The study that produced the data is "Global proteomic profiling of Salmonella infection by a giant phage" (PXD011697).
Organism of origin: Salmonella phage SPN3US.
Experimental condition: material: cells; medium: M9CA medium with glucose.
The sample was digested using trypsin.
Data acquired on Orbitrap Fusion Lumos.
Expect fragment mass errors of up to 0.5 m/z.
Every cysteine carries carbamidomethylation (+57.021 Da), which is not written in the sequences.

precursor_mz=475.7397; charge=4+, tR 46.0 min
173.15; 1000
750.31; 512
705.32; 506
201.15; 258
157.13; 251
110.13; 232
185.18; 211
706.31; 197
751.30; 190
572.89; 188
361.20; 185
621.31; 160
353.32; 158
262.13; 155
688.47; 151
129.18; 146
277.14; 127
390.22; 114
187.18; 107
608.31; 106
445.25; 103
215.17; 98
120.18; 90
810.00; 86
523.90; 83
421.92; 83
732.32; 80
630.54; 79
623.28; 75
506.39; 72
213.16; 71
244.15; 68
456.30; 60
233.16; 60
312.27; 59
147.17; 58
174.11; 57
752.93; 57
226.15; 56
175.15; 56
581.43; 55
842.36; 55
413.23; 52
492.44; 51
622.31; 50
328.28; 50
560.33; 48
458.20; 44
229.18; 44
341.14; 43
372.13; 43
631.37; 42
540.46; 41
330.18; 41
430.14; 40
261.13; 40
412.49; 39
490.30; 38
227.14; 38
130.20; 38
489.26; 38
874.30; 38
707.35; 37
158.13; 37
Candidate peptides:
- IAPDKDVDGFHPYNVGR | very high
Mods: none
Formula: C85H126N24O26
Monoisotopic mass: 1898.9275 Da
Error: +1.1 ppm
Intensity explained: 35%
Cleavages seen: 10 of 16
Observed mass: 1898.930 Da
Fragment assignments: y4 (445.25); y5 (608.31); y6 (705.32); y6++ (353.32); y7 (842.36); y7++ (421.92); y9++ (523.90); y10++ (581.43); y12++ (688.47); y14++ (810.00); b2 (185.18); b9++ (456.30); y2-NH3 (215.17); b6-NH3 (623.28); a2 or y1-H2O (157.13); Imm-H (110.13); Imm-F (120.18); y6 M+1 (706.31)